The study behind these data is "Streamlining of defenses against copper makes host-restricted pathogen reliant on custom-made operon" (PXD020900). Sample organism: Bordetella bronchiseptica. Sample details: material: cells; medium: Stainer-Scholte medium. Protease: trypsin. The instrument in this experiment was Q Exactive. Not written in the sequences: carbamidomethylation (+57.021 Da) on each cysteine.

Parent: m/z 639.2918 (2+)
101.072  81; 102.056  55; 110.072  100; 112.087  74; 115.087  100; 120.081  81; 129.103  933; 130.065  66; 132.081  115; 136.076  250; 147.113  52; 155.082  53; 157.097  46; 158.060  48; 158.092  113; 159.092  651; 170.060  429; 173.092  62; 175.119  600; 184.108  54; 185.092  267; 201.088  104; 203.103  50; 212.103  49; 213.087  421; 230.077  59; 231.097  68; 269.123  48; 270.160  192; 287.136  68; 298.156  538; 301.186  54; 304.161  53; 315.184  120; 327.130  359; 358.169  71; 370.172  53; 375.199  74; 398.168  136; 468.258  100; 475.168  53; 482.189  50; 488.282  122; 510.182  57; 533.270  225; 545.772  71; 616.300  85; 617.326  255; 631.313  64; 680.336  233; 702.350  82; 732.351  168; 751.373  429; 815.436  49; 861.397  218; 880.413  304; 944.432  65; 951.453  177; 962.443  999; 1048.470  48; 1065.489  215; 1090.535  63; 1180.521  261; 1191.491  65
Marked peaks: 102.056 [imm E], 112.087 [imm R-NH3], 120.081 [imm F], 158.092 [y1-NH3], 175.119 [y1], 185.092 [a2], 213.087 [b2], 287.136 [y2-NH3], 304.161 [y2], 327.130 [b3], 358.169 [y3-NH3], 370.172 [a4], 375.199 [y3], 398.168 [b4], 510.182 [b5-NH3], 533.270 [y5], 680.336 [y6], 751.373 [y7], 880.413 [y8], 951.453 [y9], 1048.470 [y10-NH3], 1065.489 [y10], 1180.521 [y11]
Sequence: PDNAEAFGTAER
Assignment confidence: high
PTMs: none
Formula: C53H80N16O21
Theoretical neutral mass: 1276.5684 Da
Bond coverage: 10 of 11
Source protein: Aspartate--tRNA(Asp/Asn) ligase (aspS, Q7WR42)
Order taken from the database: G8-T9